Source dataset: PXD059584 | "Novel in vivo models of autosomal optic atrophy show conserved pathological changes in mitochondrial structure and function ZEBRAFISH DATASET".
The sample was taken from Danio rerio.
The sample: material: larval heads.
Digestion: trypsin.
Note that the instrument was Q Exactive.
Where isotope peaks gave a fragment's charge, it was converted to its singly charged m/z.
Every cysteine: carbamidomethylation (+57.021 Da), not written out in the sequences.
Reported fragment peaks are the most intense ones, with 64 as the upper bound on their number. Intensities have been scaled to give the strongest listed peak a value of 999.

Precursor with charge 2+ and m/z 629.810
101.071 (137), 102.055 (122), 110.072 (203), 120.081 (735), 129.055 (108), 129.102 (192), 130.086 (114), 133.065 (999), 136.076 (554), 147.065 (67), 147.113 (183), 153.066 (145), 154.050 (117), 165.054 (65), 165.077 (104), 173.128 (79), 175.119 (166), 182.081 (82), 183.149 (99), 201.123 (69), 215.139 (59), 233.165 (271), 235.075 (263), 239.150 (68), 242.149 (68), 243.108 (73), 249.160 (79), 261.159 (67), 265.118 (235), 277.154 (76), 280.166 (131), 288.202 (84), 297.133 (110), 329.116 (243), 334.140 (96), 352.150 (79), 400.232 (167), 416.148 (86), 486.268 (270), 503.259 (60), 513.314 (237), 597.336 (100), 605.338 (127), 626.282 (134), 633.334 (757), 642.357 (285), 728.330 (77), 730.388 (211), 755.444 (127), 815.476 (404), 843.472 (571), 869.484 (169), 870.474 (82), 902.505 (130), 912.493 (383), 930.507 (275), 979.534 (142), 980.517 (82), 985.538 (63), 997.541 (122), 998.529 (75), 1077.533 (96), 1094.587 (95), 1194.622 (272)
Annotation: [(102.06, "immonium E"), (120.08, "immonium F"), (136.08, "immonium Y"), (182.08, "y1"), (239.15, "b2-NH3"), (265.12, "y2-CH4SO"), (329.12, "y2"), (352.15, "y3-CH4SO"), (416.15, "y3"), (486.27, "b4"), (605.34, "a5"), (626.28, "y5"), (633.33, "b5"), (730.39, "b6"), (815.48, "a7"), (843.47, "b7"), (902.51, "a8"), (912.49, "b8-H2O"), (930.51, "b8"), (1077.53, "b9")]
Proposed peptide: VRTEFPLSM[Oxidation]Y
Probability correct: 0.99
Could also be: n/a
PTMs: oxidation on M9
Formula: C57H87N13O17S
Share of listed intensity explained: 47%
Bonds covered: 6 of 9
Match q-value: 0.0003
Species: Danio rerio
Measured neutral mass: 1257.605 Da
Residues the ladder does not order: V1-E4